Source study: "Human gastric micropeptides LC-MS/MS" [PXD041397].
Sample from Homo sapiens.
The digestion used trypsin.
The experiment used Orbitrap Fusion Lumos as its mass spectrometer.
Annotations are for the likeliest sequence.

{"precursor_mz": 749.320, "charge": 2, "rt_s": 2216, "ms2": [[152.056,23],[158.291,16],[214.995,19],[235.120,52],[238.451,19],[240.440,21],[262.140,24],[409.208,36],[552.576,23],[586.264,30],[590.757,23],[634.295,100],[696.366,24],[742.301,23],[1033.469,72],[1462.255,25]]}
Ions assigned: 235.120: int(PH); 262.140: y2+; 409.208: y3+; 634.295: y11++; 696.366: y6+; 1033.469: y9+
Proposed peptide: DDPHACYSTVFDK
Conf.: 0.90
Runners-up: -
Modifications: none
Backbone bonds with an ion: 5 of 12
Source protein: Albumin (ALB, P02769)
Protein's organism: Bos taurus
Neutral mass: 1496.625 Da